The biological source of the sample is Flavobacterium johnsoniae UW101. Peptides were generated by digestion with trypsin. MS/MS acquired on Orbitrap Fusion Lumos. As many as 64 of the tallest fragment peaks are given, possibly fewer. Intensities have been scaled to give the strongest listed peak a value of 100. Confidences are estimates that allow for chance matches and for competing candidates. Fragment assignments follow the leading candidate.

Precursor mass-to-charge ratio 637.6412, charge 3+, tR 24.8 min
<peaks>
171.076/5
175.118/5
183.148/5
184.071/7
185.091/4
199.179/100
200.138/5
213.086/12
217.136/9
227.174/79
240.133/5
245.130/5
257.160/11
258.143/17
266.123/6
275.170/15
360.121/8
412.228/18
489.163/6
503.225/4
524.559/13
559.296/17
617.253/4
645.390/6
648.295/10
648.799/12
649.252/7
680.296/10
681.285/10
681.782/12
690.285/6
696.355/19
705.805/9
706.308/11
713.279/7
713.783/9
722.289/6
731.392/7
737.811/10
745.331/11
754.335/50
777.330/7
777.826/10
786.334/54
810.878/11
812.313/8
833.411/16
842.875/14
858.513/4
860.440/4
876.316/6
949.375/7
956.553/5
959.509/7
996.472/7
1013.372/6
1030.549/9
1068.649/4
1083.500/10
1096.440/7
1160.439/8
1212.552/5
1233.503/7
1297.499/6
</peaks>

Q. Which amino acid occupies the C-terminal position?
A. That is lysine (K).

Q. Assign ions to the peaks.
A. y2 +QK = 275.170, y3 +H = 412.228, y4 +F = 559.296, y5 +H = 696.355, y6 +H = 833.411, y7 +Y = 996.472, y8 +S = 1083.500, y9 +E = 1212.552, y10^2 +M[+15.9949] = 680.296, y11^2 +D = 737.811, y12^2 +P = 786.334, y12^3 = 524.559, y13^2 +I = 842.875, b2 +II = 227.174, y2-18 = 257.160, y2-17 = 258.143, y10-64^2 = 648.295, y11-64^2 = 705.805, y12-64^2 = 754.335, y12-18^2 = 777.330, y12-17^2 = 777.826, y13-64^2 = 810.878, a2 = 199.179, internal PD-28 = 185.091, internal PD = 213.086, internal HQ = 266.123, internal PDM[+15.9949] = 360.121, internal PDM[+15.9949]E = 489.163, y10-64^2 isotope = 648.799, y11-64^2 isotope = 706.308

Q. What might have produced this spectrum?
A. IIIPDM[+15.9949]ESYHHFHQK
Est. probability: 99%